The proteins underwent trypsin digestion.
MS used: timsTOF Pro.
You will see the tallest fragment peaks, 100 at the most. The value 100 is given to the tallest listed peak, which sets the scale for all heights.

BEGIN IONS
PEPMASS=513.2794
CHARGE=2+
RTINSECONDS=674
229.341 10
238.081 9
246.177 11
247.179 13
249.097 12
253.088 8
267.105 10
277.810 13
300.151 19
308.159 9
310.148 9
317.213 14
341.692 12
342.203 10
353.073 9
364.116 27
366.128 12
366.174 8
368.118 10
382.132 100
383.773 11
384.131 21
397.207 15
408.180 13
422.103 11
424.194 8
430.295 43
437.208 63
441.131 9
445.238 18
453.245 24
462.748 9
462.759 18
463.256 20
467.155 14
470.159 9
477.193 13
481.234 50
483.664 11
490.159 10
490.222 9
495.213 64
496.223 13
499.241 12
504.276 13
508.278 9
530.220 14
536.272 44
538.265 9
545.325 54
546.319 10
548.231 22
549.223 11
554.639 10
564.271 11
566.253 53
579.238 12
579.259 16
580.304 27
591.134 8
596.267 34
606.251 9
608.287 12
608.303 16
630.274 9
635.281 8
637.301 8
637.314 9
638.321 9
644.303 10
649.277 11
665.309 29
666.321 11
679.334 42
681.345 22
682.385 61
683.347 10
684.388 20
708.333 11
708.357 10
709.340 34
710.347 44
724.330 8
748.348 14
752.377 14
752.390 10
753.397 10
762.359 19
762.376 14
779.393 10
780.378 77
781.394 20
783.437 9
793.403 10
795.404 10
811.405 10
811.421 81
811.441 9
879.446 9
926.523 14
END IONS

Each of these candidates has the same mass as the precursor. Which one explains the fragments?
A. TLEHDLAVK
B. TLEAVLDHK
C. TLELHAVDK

Answer A: TLEHDLAVK. b and y ions matched: 13 for A, 5 for B and 5 for C.

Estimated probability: 99%
Peak labels: 246.18 y2, 300.15 int DLA, 317.21 y3, 341.69 y6^2, 366.17 int HDL, 382.13 int EHD, 397.21 y7-H2O^2, 430.30 y4, 437.21 int HDLA, 462.76 y8^2, 463.26 y8^2 13C, 481.23 b4, 495.21 int LEHD, 504.28 precursor-H2O^2, 545.33 y5, 596.27 b5, 681.35 a6, 682.39 y6, 709.34 b6, 762.38 b7-H2O, 780.38 b7, 793.40 y7-H2O, 811.42 y7, 879.45 b8